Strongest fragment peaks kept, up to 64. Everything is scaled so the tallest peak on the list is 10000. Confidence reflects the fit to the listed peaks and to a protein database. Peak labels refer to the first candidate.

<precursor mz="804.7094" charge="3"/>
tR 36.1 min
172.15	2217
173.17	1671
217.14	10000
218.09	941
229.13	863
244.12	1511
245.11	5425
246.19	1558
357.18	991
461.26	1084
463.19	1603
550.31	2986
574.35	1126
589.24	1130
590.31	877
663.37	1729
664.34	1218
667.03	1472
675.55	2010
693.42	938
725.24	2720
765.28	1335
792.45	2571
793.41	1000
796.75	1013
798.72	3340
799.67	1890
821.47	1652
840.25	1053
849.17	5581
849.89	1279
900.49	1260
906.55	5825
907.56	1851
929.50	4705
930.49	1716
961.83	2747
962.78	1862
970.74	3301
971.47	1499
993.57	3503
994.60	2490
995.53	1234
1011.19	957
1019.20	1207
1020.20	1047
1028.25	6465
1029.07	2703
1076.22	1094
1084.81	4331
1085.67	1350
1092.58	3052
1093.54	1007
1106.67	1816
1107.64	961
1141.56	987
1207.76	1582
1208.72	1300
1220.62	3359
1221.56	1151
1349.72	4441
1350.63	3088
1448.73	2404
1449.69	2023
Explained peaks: 217.14 a2 | 245.11 b2 | 463.19 y4 | 550.31 y5 | 663.37 y6 | 675.55 y11^2+ | 725.24 y12^2+ | 792.45 y7 | 793.41 y7 isotope | 849.17 y14^2+ | 906.55 y15^2+ | 929.50 y8 | 930.49 y8 isotope | 970.74 y16^2+ | 1019.20 b17^2+ or y17-H2O^2+ | 1028.25 y17^2+ | 1084.81 y18^2+ | 1092.58 y9 | 1093.54 y9 isotope | 1220.62 y10 | 1221.56 y10 isotope | 1349.72 y11 | 1350.63 y11 isotope | 1448.73 y12 | 1449.69 y12 isotope
Sequences that fit:
- MIIDQDTFVEQYHELSSSNR	99%
Modified residues: none; Formula: C103H158N28O37S; Calculated monoisotopic mass: 2411.1063 Da; Matched intensity: 58%; Cleavages seen: 14 of 19; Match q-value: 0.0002; Observed mass: 2411.106 Da; Residues whose order the peaks leave open: M1-I2, T7-F8, S17-R20

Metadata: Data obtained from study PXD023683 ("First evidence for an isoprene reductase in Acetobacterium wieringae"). Experimental condition: organism: enrichment culture (Acetobacterium wieringae and Comamonas sp.); material: cells; medium: H2/bicarbonate minimal medium; treatment: no isoprene; time: 10 days. Proteins were subjected to digestion with trypsin. Instrument = Orbitrap Fusion Lumos; fragmentation = HCD. Low-resolution MS/MS; allow 0.5 m/z on fragment masses.